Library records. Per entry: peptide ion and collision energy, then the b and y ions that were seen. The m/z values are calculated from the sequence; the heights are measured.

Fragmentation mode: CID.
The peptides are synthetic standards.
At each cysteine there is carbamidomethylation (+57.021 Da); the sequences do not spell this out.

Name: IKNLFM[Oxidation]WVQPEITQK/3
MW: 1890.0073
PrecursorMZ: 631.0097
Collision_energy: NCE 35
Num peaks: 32
242.186 20 b2
275.171 20 y2
356.229 20 b3
358.203 240 y6^2
376.219 70 y3
422.232 60 y7^2
469.313 40 b4
471.766 30 y8^2
475.252 40 b7^2
489.303 40 y4
524.786 290 b8^2
564.806 80 y9^2
588.815 779 b9^2
616.382 120 b5
618.346 110 y5
637.342 260 b10^2
638.324 50 y10^2
701.863 50 b11^2
711.858 50 y11^2
715.398 999 y6
758.405 50 b12^2
763.417 80 b6
768.400 10 y12^2
808.929 120 b13^2
825.421 90 y13^2
843.457 440 y7
872.958 20 b14^2
889.469 10 y14^2
942.525 30 y8
949.496 50 b7
1048.565 160 b8
1176.623 90 b9

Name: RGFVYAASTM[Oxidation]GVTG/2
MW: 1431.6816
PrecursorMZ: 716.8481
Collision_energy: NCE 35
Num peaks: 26
276.155 20 y3
333.177 20 y4
361.198 20 b3
383.206 20 b7^2
426.722 20 b8^2
460.267 70 b4
477.246 80 b9^2
480.212 30 y5
550.763 30 b10^2
579.274 290 b11^2
581.260 40 y6
623.330 170 b5
628.808 999 b12^2
668.292 150 y7
679.332 969 b13^2
694.367 160 b6
739.329 40 y8
765.404 260 b7
810.366 40 y9
852.436 80 b8
953.484 50 b9
973.430 50 y10
1072.498 10 y11
1100.519 100 b10
1157.541 70 b11
1256.609 200 b12

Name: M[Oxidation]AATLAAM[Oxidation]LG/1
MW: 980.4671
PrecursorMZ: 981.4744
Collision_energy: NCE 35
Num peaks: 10
407.196 10 y4
478.233 30 y5
504.249 40 b5
575.286 120 b6
591.317 60 y6
646.323 90 b7
692.365 90 y7
763.402 50 y8
793.358 350 b8
906.442 999 b9

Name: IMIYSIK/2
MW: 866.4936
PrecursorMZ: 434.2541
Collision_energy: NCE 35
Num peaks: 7
245.132 240 b2
347.229 20 y3
358.216 30 b3
377.712 40 y6^2
510.292 120 y4
623.376 999 y5
754.417 140 y6

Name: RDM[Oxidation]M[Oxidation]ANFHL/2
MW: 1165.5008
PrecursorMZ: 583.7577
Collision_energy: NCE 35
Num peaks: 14
269.161 180 y2
272.135 50 b2
376.147 20 b6^2
416.229 60 y3
419.171 10 b3
449.681 90 b7^2
518.210 999 b8^2
530.272 30 y4
566.206 100 b4
601.309 10 y5
637.243 30 b5
751.286 150 b6
895.380 30 y7
898.355 539 b7

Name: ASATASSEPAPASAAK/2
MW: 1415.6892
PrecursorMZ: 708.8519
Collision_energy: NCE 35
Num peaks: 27
218.150 29 y2
289.187 58 y3
331.161 87 b4
356.703 29 y8^2
376.219 159 y4
402.198 174 b5
447.256 43 y5
489.230 116 b6
508.256 43 y11^2
544.309 999 y6
576.262 145 b7
594.299 159 y13^2
615.346 116 y7
629.817 101 y14^2
673.333 87 y15^2
712.399 58 y8
802.358 43 b9
841.441 579 y9
873.395 275 b10
928.473 622 y10
1015.505 941 y11
1041.485 87 b12
1086.543 319 y12
1128.517 58 b13
1187.590 29 y13
1199.554 87 b14
1270.591 130 b15

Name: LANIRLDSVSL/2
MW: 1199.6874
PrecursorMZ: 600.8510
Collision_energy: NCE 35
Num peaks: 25
185.128 20 b2
219.134 320 y2
299.171 30 b3
318.202 30 y3
341.224 30 b6^2
398.737 20 b7^2
405.234 90 y4
412.255 70 b4
442.253 60 b8^2
491.788 150 b9^2
508.790 110 y9^2
520.261 80 y5
535.304 430 b10^2
544.309 150 y10^2
568.357 270 b5
633.345 50 y6
681.441 90 b6
789.446 90 y7
796.468 270 b7
883.500 130 b8
902.531 30 y8
982.568 999 b9
1016.573 80 y9
1069.600 70 b10
1087.611 80 y10

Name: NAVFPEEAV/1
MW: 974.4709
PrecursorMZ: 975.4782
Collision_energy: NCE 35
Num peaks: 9
432.224 40 b4
447.209 20 y4
544.261 999 y5
658.320 90 b6
691.330 869 y6
787.362 280 b7
790.398 100 y7
858.399 799 b8
861.435 30 y8

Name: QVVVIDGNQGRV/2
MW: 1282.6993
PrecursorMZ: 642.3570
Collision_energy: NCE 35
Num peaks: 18
228.134 176 b2
274.187 59 y2
327.203 294 b3
331.209 118 y3
426.271 235 b4
429.725 59 y8^2
459.267 59 y4
479.259 176 y9^2
528.793 118 y10^2
539.355 176 b5
573.310 59 y5
583.817 411 b11^2
630.332 235 y6
654.382 176 b6
745.359 999 y7
858.443 940 y8
957.511 411 y9
1056.580 411 y10

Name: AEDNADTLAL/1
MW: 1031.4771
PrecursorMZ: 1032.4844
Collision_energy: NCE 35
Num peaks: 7
430.157 20 b4
501.194 60 b5
616.221 150 b6
717.378 120 y7
830.353 969 b8
832.405 10 y8
901.390 999 b9

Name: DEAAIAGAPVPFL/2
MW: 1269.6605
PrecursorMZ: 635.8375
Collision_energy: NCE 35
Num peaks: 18
245.077 60 b2
279.170 20 y2
316.114 50 b3
376.223 360 y3
387.151 160 b4
500.235 589 b5
571.272 290 b6
572.344 190 y5
628.294 30 b7
643.381 20 y6
699.331 160 b8
700.403 260 y7
771.440 999 y8
884.524 60 y9
895.452 470 b10
955.561 10 y10
1026.598 10 y11
1139.573 30 b12

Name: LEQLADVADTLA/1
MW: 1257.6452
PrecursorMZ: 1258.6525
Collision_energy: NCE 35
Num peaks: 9
555.314 20 b5
670.341 40 b6
769.409 210 b7
840.446 170 b8
955.473 110 b9
1016.526 20 y10
1056.521 450 b10
1145.568 10 y11
1169.605 999 b11

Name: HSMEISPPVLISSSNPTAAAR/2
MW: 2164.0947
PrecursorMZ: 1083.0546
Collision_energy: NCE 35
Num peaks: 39
485.181 70 b4
537.781 10 y11^2
586.331 60 y6
598.265 110 b5
685.297 190 b6
689.855 20 b13^2
692.383 20 y14^2
700.374 30 y7
740.910 100 y15^2
782.350 30 b7
787.406 30 y8
790.393 10 b15^2
840.968 30 y17^2
874.438 50 y9
879.403 20 b8
889.443 10 b17^2
924.962 30 b18^2
960.480 30 b19^2
961.470 260 y10
978.471 80 b9
1014.525 40 y20^2
1074.554 120 y11
1091.555 30 b10
1187.638 150 y12
1204.639 170 b11
1286.706 20 y13
1291.672 30 b12
1378.703 10 b13
1383.759 90 y14
1465.736 10 b14
1480.812 999 y15
1567.844 420 y16
1579.778 50 b15
1680.928 80 y17
1809.970 50 y18
1848.916 20 b18
1919.953 20 b19
1941.011 60 y19
1990.990 20 b20